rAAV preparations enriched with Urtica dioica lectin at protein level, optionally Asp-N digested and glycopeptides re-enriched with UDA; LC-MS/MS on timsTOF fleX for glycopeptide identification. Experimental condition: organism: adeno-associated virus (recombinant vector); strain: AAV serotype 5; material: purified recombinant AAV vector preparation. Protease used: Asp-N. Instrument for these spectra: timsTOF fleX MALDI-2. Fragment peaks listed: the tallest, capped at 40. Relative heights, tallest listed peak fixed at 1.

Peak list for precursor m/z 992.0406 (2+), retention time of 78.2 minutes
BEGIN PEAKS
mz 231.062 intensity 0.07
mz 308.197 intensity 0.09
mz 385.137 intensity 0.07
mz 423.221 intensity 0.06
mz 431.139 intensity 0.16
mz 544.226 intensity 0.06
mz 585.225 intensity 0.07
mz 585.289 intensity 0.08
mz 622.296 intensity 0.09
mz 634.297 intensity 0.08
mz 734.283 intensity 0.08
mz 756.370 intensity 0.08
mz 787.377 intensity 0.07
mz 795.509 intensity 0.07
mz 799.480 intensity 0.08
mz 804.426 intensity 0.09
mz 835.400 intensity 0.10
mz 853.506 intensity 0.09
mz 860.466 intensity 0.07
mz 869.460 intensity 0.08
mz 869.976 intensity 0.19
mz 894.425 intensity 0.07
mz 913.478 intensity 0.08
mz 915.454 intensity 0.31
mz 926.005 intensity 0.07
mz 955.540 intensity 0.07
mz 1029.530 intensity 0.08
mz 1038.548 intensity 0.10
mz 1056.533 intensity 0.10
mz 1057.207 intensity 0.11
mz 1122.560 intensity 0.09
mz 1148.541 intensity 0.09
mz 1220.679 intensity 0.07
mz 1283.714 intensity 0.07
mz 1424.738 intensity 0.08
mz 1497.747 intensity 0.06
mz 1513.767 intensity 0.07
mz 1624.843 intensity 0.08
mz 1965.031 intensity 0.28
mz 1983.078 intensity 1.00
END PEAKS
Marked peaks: 231.06 (b2), 431.14 (b4), 544.23 (b5), 1056.53 (b10), 1624.84 (b15), 869.46 (b16++), 926.01 (b17++), 804.43 (b15-NH3++), 860.47 (b16-H2O++), 1983.08 (parent)
Proposed peptide: DDAELATRALPELTKLLN - low or DDAELATRAIPELTKLLN - low
Mass alone cannot separate the I and L versions.